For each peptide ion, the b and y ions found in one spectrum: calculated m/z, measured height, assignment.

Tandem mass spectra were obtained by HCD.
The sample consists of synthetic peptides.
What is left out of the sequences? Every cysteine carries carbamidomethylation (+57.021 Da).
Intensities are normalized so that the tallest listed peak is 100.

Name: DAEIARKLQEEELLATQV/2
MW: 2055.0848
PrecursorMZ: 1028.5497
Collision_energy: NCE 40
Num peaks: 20
118.09 4 y1
187.07 66 b2
246.14 16 y2
316.11 100 b3
347.19 11 y3
429.20 19 b4
500.24 10 b5
577.81 9 b10++
642.33 12 b11++
656.34 32 b6
706.85 29 b12++
763.40 12 b13++
784.43 27 b7
819.94 4 b14++
855.46 13 b15++
897.52 19 b8
1025.57 18 b9
1154.62 15 b10
1283.66 11 b11
1412.70 13 b12

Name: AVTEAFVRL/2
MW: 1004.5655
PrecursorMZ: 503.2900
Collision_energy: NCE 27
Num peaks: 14
171.11 29 b2
272.16 9 b3
288.20 6 y2
387.27 8 y3
401.20 3 b4
418.24 22 y7++
437.74 2 b8++
467.77 1 y8++
472.24 3 b5
534.34 26 y4
605.38 62 y5
619.31 1 b6
734.42 29 y6
835.47 100 y7

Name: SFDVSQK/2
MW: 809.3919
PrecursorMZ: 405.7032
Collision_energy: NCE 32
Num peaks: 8
147.11 14 y1
235.11 27 b2
275.17 12 y2
350.13 13 b3
362.20 58 y3
461.27 33 y4
576.30 100 y5
723.37 9 y6

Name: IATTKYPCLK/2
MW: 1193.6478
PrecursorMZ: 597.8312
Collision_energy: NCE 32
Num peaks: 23
147.11 25 y1
185.13 52 b2
260.20 12 y2
286.18 13 b3
387.22 2 b4
404.72 14 y6++
420.23 8 y3
455.25 15 y7++
468.24 1 b8++
505.77 60 y8++
515.32 3 b5
517.28 100 y4
524.78 1 b9++
541.29 74 y9++
678.38 12 b6
680.34 71 y5
775.43 2 b7
808.44 36 y6
909.49 33 y7
935.47 9 b8
1010.53 49 y8
1048.55 4 b9
1081.57 17 y9

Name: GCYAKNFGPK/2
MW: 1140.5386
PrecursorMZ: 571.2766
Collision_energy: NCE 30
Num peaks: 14
147.11 4 y1
218.06 56 b2
244.17 15 y2
301.19 22 y3
381.12 13 b3
381.22 2 y7++
448.26 36 y4
452.16 3 b4
462.75 13 y8++
542.77 16 y9++
690.39 35 y6
694.30 4 b6
761.43 73 y7
924.49 100 y8

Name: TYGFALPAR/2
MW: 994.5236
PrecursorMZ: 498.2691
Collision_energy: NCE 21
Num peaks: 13
265.12 36 b2
322.14 12 b3
343.21 14 y3
366.21 1 y7++
447.75 4 y8++
456.29 13 y4
469.21 6 b4
527.33 31 y5
540.25 3 b5
653.33 3 b6
674.40 10 y6
731.42 100 y7
894.48 1 y8

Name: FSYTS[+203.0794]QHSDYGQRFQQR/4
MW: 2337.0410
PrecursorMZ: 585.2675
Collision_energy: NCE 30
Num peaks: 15
175.12 8 y1
235.11 32 b2
398.17 4 b3
460.25 7 y7++
474.56 5 y11+++
499.22 6 b4
541.78 100 y8++
578.30 2 y4
599.29 11 y9++
642.81 37 y10++
711.34 76 y11++
775.37 37 y12++
919.49 2 y7
920.42 2 y13++
1082.55 11 y8